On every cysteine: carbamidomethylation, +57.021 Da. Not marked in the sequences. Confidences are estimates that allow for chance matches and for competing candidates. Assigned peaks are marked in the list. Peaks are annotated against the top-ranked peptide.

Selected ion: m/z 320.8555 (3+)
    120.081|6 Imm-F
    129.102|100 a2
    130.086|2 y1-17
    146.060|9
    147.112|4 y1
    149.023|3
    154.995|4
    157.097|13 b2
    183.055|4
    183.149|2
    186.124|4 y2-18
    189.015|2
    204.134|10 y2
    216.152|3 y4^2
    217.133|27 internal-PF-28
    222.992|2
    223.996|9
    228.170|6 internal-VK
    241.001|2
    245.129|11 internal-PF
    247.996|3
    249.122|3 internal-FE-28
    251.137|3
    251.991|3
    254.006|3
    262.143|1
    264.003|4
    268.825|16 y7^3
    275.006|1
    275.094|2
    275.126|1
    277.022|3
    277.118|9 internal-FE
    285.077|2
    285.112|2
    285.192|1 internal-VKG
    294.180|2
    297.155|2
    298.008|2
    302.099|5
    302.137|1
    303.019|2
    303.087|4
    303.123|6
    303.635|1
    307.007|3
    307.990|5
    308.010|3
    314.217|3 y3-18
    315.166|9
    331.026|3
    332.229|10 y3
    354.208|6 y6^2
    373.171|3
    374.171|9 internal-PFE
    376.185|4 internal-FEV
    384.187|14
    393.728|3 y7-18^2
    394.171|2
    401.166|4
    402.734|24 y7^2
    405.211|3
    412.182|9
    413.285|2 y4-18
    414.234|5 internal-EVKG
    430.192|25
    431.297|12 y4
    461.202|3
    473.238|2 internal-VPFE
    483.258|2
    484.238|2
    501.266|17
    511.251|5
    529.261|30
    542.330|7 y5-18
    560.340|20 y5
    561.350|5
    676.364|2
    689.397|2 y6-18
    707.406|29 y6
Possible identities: {"GVPFEVKGK": 0.99}
Modified residues: none; Monoisotopic mass: 959.5440 Da; Bond coverage: 7 of 8; Protein match: Aminoacyl tRNA synthase complex-interacting multifunctional protein 1 (AIMP1, Q12904); Location: 290-298; Organism: Homo sapiens; Order not fixed by the main ion series: G1-V2

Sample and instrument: The sample derives from Homo sapiens. Digestion enzyme: trypsin. Acquired with HCD fragmentation.